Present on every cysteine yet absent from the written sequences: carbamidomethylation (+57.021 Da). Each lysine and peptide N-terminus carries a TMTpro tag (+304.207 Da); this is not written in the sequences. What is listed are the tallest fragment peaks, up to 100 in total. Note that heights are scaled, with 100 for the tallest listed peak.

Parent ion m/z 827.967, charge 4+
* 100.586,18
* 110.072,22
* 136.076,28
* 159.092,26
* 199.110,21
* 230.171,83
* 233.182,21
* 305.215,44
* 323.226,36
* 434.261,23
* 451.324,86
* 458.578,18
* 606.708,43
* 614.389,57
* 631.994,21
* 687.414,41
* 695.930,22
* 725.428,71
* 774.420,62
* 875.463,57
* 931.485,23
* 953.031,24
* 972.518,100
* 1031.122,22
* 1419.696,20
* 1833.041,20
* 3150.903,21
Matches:
* EKNIYKEIENYPTCYK: 0.99
PTMs: only the fixed ones; Formula: C126[13C]28H242N26[15N]8O42S; Monoisotopic mass: 3307.8269 Da; Explained intensity: 61%
Assignments:
ion	m/z
immonium Y	136.076
PT internal	199.110
cleaved tag	305.215
b1	434.261
y1	451.324
b7³⁺	606.708
y2	614.389
b9³⁺	687.414
b10³⁺	725.428
y3	774.420
y4	875.463
y5	972.518

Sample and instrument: Species of origin: Mus musculus. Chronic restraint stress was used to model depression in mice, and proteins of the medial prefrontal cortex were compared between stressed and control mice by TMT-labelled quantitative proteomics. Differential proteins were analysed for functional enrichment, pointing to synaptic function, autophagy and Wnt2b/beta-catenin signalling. Recorded for this sample: material: medial prefrontal cortex. Proteolytic enzyme: trypsin. Note that the instrument was Orbitrap Fusion Lumos.